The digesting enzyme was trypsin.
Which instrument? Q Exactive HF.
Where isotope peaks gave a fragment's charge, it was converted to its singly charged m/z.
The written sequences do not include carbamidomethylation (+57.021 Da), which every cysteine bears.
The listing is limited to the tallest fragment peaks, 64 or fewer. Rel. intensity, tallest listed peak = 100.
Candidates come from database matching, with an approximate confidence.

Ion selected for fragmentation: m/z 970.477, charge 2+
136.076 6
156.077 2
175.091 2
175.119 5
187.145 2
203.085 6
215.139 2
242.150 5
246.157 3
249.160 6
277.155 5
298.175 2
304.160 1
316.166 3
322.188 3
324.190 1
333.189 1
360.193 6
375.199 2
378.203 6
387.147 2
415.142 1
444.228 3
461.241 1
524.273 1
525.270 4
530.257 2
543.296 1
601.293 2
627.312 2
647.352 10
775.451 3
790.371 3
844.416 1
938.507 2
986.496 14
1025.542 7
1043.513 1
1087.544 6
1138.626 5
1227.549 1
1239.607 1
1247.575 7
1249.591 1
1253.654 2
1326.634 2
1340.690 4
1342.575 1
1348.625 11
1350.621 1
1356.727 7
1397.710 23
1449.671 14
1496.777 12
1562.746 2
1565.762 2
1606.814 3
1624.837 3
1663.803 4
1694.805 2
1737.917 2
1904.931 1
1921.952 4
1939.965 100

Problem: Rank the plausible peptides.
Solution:
* YITLTTCTPVYTSTYR, probability 99%

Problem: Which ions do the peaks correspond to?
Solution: 175.119 y1, 627.312 y5, 790.371 y6, 986.496 y8, 1087.544 y9, 1247.575 y10, 1348.625 y11, 1449.671 y12, 1562.746 y13, 1663.803 y14, 277.155 b2, 378.203 b3, 360.193 b3-H2O, 249.160 a2, 298.175 int TPV, 461.241 int TPVY, 136.076 imm Y

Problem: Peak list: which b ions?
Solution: b2 and b3.

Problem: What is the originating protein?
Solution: Sortase family protein (SRIMR7_19835, A0ABY3Z2P8), residues 209 to 224.

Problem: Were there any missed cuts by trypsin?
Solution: The peptide contains none.

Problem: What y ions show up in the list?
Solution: y1, y5, y6, y8, y9, y10, y11, y12, y13 and y14.